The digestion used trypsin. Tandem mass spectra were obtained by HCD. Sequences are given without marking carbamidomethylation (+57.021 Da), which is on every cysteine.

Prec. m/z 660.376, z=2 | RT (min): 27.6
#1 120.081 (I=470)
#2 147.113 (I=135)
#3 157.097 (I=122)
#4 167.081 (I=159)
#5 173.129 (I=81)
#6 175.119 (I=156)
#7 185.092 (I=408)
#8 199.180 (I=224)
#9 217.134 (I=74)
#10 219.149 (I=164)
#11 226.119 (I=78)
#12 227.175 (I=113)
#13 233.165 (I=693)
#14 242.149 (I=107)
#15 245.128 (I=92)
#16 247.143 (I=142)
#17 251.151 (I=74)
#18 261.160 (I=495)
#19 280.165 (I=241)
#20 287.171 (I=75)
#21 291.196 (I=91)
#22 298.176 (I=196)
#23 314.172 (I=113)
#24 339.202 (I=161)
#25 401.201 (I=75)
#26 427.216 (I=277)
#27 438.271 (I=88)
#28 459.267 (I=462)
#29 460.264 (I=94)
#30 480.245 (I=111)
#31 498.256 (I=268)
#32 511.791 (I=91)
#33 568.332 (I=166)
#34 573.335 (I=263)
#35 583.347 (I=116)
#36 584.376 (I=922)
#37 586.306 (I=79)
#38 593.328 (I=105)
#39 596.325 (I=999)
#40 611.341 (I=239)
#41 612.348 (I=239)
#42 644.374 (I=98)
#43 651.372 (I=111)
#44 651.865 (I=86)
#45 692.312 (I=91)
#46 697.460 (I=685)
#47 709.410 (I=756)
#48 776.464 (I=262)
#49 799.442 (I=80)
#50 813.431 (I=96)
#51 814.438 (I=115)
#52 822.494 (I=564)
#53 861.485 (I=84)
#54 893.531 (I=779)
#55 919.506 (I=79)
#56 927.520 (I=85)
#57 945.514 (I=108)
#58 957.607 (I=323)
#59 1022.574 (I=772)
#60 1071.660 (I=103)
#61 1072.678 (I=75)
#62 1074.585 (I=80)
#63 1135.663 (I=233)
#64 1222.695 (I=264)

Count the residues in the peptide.
12 residues long.

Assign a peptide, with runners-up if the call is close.
1. PSIQ[+0.9840]ALIHGLNR	99%

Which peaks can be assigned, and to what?
596.325 = y5, 893.531 = y8, 1022.574 = y9, 709.410 = y6, 822.494 = y7, 459.267 = y4, 185.092 = b2, 427.216 = b4, 498.256 = b5, 1222.695 = y11, 280.165 = b3-H2O, 611.341 = b6, 1135.663 = y10, 199.180 = int(LI-CO), 298.176 = b3, 568.332 = y10(2+), 167.081 = b2-H2O, 175.119 = y1, 157.097 = a2, 583.347 = a6, 227.175 = int(LI), 314.172 = int(IQ[+0.9840]A), 480.245 = b5-H2O, 651.372 = p-H2O(2+), 593.328 = b6-H2O, 511.791 = y9(2+), 651.865 = p-NH3(2+), 861.485 = b8, 401.201 = int(SIQ[+0.9840]A), 251.151 = int(IH)